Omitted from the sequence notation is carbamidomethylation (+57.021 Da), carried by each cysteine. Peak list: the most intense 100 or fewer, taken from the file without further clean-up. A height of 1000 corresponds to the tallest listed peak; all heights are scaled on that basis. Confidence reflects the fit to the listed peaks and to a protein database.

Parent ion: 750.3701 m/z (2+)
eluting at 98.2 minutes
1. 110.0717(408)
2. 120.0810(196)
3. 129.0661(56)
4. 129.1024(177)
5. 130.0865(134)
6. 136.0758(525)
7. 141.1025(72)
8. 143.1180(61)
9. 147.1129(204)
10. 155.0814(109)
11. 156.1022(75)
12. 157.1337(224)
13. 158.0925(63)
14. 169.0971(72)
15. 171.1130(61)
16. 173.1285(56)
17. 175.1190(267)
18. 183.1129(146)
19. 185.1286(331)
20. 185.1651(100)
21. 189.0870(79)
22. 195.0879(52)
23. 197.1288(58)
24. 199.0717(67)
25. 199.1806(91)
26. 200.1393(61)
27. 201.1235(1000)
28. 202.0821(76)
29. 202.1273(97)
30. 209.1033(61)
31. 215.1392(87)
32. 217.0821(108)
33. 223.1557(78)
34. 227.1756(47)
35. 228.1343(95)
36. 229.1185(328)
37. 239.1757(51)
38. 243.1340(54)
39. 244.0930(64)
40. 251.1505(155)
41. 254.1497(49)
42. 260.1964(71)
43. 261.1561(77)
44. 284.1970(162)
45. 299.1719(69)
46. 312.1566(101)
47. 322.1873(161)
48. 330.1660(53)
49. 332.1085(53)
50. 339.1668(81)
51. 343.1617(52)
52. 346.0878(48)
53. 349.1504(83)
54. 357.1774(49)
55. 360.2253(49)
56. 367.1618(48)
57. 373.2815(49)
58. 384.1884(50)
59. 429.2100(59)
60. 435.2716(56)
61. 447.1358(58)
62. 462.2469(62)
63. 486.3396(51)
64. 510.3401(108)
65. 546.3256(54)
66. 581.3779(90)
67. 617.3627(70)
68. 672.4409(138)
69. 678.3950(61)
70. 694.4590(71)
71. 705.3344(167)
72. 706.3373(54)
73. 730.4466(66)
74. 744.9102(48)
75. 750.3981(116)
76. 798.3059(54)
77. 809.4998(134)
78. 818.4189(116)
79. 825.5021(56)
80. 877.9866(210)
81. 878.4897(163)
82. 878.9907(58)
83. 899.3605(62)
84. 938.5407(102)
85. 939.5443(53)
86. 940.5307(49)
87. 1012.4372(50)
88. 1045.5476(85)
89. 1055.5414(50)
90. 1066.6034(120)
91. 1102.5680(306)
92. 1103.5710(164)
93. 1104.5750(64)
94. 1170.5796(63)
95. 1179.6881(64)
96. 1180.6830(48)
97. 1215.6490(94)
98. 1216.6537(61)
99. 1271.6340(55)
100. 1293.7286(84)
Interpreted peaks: 110.0717 Imm-H, 129.1024 y1-H2O, 130.0865 y1-NH3, 147.1129 y1, 201.1235 a2, 202.1273 a2+i, 229.1185 b2, 260.1964 y2, 312.1566 b3-H2O, 322.1873 internal LAH, 330.1660 b3, 332.1085 internal TDD, 346.0878 internal DDD, 373.2815 y3, 435.2716 internal LAHL, 447.1358 internal TDDD, 510.3401 y4, 581.3779 y5, 694.4590 y6, 825.5021 y7, 940.5307 y8, 1170.5796 y10, 1271.6340 y11
Top hit: DLTDDDMLAHLLK (99%)
PTMs: none | Calculated monoisotopic mass: 1498.7337 Da | Mass error: -5.4 ppm | Bond coverage: 10 of 12 | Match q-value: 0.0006 | Cleavage: one end was not made by the enzyme | Order not fixed by the main ion series: D1-L2

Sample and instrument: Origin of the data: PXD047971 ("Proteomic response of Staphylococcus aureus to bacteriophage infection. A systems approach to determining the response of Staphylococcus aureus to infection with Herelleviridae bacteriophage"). The sample was prepared from Staphylococcus aureus. Sample details: strain: SA191REV (sequence type 239); material: cells; medium: LB. The enzyme used for digestion was trypsin. Spectrometer: Q Exactive HF.